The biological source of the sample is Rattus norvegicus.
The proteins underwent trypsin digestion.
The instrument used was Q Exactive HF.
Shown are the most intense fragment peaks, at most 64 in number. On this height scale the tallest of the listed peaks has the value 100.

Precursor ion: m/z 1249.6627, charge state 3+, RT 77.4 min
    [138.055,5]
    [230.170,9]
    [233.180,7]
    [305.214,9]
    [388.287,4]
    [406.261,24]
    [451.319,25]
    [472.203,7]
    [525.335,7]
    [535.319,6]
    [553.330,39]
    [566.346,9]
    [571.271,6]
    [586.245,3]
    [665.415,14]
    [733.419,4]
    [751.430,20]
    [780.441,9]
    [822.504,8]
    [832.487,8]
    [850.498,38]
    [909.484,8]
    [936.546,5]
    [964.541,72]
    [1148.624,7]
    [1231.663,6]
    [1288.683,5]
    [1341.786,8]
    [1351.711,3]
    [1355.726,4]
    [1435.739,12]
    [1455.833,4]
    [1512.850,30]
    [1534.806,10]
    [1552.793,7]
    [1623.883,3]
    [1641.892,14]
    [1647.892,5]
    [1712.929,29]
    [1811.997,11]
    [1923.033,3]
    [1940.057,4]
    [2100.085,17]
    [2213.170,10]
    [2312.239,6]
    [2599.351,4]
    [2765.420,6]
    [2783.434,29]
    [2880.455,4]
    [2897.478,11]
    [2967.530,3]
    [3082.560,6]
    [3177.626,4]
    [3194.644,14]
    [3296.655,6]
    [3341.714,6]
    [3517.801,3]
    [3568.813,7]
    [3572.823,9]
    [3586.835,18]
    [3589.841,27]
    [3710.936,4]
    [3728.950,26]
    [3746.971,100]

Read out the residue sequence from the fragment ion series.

The precursor, m/z 1249.6627 with charge state 3+, has neutral mass 3745.966 Da.

The y series goes from the C-terminus, and its starting value is water plus a proton (19.018):
y1 451.319: +432.301 = K(+304.21)
y2 566.346: +115.027 = D
y3 665.415: +99.069 = V
y4 780.441: +115.026 = D
y5 909.484: +129.043 = E
y6 1341.786: +432.302 = K(+304.21)
y7 1455.833: +114.047 = N
y8 1512.850: +57.017 = G
y9 1641.892: +129.042 = E
y10 1712.929: +71.037 = A
y11 1811.997: +99.068 = V
y12 1940.057: +128.060 = Q
y13 2100.085: +160.028 = C(+57.02)
y14 2213.170: +113.085 = L/I
y15 2312.239: +99.069 = V
y ion 2599.351: +287.112 = a gap consistent with T + W
y ion 2783.434: +184.083 = a gap consistent with P + S
y ion 2897.478: +114.044 = N
y ion 3194.644: +297.166 = a stretch of undetermined residues
y ion 3341.714: +147.070 = F
Last y -> MH+ (whole peptide): 405.26 = T with the terminal +304.21

The b series goes from the N-terminus, and its starting value is a proton (1.007):
b1 406.261: +405.254 = T with the terminal +304.21
b2 553.330: +147.069 = F
b4 751.430: +198.100 = a gap consistent with P + T
b5 850.498: +99.068 = V
b6 964.541: +114.043 = N
b8 1148.624: +184.083 = a gap consistent with P + S
b ion 1435.739: +287.115 = a gap consistent with T + W
b ion 1534.806: +99.067 = V
b ion 1647.892: +113.086 = L/I
b ion 2967.530: +1319.638 = a stretch of undetermined residues
b ion 3082.560: +115.030 = D
b ion 3296.655: +214.095 = a gap consistent with D + V
Remaining mass between the last b ion and MH+ - H2O: 432.31 = K(+304.21)

Sequence with mass gaps: [+304.2071]-TF(198.100 Da)VN(184.083 Da)(287.115 Da)VLC[+57.0215]QVAEGNK[+304.2071]EDVDK[+304.2071]. L is written for L/I.

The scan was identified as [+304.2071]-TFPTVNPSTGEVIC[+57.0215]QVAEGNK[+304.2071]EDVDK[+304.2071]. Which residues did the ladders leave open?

The gap of 198.100 is PT, calculated 198.100.
The gap of 184.083 is PS, calculated 184.085.
The gap of 287.115 is TGE, calculated 287.112.
Whole peptide: calculated 3745.965 Da, measured 3745.966.

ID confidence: firm, 99%
Peaks accounted for: intact tag 305.214, b1 406.261, y1 451.319, int(PSTGE) 472.203, a2 525.335, b2-H2O 535.319, b2 553.330, y2 566.346, int(PSTGEV) 571.271, y3 665.415, b4-H2O 733.419, b4 751.430, y4 780.441, a5 822.504, b5-H2O 832.487, b5 850.498, y5 909.484, a6 936.546, b6 964.541, b8 1148.624, b9-H2O 1231.663, b10-H2O 1288.683, y6 1341.786, b11 1435.739, y7 1455.833, y8 1512.850, b12 1534.806, y9-H2O 1623.883, y9 1641.892, b13 1647.892, y10 1712.929, y11 1811.997, y12-NH3 1923.033, y12 1940.057, y13 2100.085, y14 2213.170, y15 2312.239, y18 2599.351, y20-H2O 2765.420, y20 2783.434, y21-NH3 2880.455, y21 2897.478, b22 2967.530, b23 3082.560, y24-NH3 3177.626, y24 3194.644, b25 3296.655, y25 3341.714, parent 3746.971